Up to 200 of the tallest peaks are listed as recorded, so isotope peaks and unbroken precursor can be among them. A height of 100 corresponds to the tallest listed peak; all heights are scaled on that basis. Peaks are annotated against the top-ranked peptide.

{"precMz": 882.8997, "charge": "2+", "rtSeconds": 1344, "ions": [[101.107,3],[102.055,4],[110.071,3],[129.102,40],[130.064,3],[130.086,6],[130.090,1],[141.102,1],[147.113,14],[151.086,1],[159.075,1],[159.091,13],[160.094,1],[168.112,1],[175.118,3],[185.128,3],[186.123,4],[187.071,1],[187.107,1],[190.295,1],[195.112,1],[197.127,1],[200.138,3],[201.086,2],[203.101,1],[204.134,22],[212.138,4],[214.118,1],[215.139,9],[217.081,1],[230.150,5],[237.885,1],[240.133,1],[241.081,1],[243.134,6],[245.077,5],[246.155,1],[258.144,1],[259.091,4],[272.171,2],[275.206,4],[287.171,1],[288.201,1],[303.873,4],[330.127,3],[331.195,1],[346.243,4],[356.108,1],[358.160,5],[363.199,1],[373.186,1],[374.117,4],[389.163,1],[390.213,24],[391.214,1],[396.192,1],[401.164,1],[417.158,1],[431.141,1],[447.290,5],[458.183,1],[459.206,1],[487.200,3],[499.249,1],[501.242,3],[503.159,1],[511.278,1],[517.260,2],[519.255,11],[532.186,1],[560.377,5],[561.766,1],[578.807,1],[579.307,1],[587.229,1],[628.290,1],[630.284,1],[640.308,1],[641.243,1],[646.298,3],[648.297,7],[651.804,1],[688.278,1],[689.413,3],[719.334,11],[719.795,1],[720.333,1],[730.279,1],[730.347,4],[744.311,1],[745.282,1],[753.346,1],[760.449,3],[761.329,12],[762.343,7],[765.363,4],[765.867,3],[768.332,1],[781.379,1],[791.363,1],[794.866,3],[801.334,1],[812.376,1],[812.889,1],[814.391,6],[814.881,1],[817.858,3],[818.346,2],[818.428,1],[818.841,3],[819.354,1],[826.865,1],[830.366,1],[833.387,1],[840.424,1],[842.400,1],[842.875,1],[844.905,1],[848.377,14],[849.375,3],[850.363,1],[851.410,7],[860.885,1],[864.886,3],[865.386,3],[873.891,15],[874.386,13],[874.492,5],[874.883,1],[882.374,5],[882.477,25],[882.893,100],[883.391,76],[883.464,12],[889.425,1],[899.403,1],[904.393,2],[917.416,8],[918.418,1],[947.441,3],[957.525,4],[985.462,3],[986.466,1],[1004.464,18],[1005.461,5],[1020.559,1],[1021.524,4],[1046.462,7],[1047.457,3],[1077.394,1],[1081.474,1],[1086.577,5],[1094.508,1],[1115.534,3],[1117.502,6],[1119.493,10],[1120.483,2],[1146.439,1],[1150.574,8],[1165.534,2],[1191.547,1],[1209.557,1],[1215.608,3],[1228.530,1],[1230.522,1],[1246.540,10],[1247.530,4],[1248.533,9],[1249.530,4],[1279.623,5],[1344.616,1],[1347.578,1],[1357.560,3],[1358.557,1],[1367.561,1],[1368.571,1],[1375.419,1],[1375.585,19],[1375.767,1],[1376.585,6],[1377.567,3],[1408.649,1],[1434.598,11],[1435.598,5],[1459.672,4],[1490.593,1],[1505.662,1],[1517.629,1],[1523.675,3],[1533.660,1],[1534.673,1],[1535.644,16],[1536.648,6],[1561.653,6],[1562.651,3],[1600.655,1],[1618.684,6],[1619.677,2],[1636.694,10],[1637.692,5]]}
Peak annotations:
147.113,y1+ +K
204.134,y2+ +G
390.213,y3+ +W
519.255,y4+ +E
648.297,y5+ +E
719.334,y6+ +A
848.377,y7+ +E
947.441,y8+ +V
1004.464,y9+ +G
1119.493,y10+ +N[Deamidated]
1248.533,y11+ +E
1377.567,y12+ +E
1434.598,y13+ +G
1535.644,y14+ +T
768.332,y14++
1636.694,y15+ +T
230.150,b2+ +KT
331.195,b3+ +T
517.260,b5+ +GE
646.298,b6+ +E
761.329,b7+ +N[Deamidated]
818.346,b8+ +G
917.416,b9+ +V
1046.462,b10+ +E
1117.502,b11+ +A
1246.540,b12+ +E
1375.585,b13+ +E
1561.653,b14+ +W
1618.684,b15+ +G
129.102,y1-H2O+
130.086,y1-NH3+
186.123,y2-H2O+
187.107,y2-NH3+
373.186,y3-NH3+
501.242,y4-H2O+
630.284,y5-H2O+
830.366,y7-H2O+
1230.522,y11-H2O+
1517.629,y14-H2O+
212.138,b2-H2O+
499.249,b5-H2O+
628.290,b6-H2O+
401.164,b8-NH3++
899.403,b9-H2O+
1228.530,b12-H2O+
1357.560,b13-H2O+
101.107,a1+
889.425,a9+
1347.578,a13+
1533.660,a14+
873.891,prec-H2O++
882.893,prec++
159.075,internal TG
187.071,internal GE
201.086,internal EA
203.101,internal TT
217.081,internal EN[Deamidated]-CO
241.081,internal EE-H2O
245.077,internal EN[Deamidated]
259.091,internal EE
330.127,internal EAE
356.108,internal EEN[Deamidated]-H2O
374.117,internal EEN[Deamidated]
389.163,internal TTGE
417.158,internal TGEE
431.141,internal GEEN[Deamidated]
102.055,E immonium
159.091,W immonium
160.094,W immonium isotope
391.214,y3+ isotope
720.333,y6+ isotope
819.354,b8+ isotope
849.375,y7+ isotope
874.386,prec-H2O++ isotope
874.883,prec-H2O++ 2nd isotope
883.391,prec++ isotope
918.418,b9+ isotope
1005.461,y9+ isotope
1047.457,b10+ isotope
1249.530,y11+ isotope
1358.557,b13-H2O+ isotope
1376.585,b13+ isotope
1435.598,y13+ isotope
1534.673,a14+ isotope
1536.648,y14+ isotope
1562.651,b14+ isotope
1619.677,b15+ isotope
1637.692,y15+ isotope
Possible identities:
- KTTGEEN[Deamidated]GVEAEEWGK (confidence 99%)
Modified residues: deamidation on N7
Formula: C74H113N19O31
Calculated monoisotopic mass: 1763.7850 Da
Error: -0.1 ppm
Matched intensity: 70%
Bond coverage: 15 of 15
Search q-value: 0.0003
From protein: Dynamin-1-like protein (DNM1L, O00429)
Position in protein: 77-92
Observed mass: 1763.785 Da
Residues the ladder does not order: none

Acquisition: Species sampled: Homo sapiens. Sample details: material: right atrium biopsy; clinical group: mitral valve regurgitation; fraction: 4. Proteins were cut into peptides with trypsin. The instrument in this experiment was Q Exactive; ions were fragmented by HCD.